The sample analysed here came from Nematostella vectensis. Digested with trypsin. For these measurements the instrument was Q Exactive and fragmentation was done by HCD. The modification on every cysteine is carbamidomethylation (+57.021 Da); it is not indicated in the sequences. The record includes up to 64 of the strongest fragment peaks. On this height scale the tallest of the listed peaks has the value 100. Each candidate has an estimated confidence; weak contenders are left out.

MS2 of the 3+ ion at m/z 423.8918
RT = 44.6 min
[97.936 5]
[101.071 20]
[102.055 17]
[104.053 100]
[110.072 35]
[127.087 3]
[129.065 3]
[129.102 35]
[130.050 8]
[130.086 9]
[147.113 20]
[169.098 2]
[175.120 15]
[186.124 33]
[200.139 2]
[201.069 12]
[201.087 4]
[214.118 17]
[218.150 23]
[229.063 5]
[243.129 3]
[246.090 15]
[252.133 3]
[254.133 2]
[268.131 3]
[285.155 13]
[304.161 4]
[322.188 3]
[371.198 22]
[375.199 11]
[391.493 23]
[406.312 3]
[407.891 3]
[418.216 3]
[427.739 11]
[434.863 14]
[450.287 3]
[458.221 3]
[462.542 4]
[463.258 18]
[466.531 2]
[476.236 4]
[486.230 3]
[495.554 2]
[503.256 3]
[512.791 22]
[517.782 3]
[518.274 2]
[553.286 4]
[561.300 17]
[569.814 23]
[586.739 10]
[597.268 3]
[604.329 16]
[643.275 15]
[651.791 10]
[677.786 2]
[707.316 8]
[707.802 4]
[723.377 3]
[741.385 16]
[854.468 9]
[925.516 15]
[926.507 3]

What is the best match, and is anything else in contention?
MNVALHKEEAK (0.99)

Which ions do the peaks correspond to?
102.055 -> imm E; 104.053 -> imm M; 110.072 -> imm H; 129.102 -> y1-H2O; 130.086 -> y1-NH3; 147.113 -> y1; 186.124 -> internal NV-CO; 200.139 -> y2-H2O; 201.087 -> internal EA; 214.118 -> internal NV; 218.150 -> y2; 229.063 -> b2-NH3; 246.090 -> b2; 285.155 -> internal NVA; 322.188 -> internal ALH; 371.198 -> y6^2+; 418.216 -> parent-NH3^3+; 427.739 -> y7^2+; 458.221 -> y4-H2O; 463.258 -> y8^2+; 476.236 -> y4; 512.791 -> y9^2+; 561.300 -> y10-NH3^2+; 569.814 -> y10^2+; 604.329 -> y5; 723.377 -> y6-H2O; 741.385 -> y6; 854.468 -> y7; 925.516 -> y8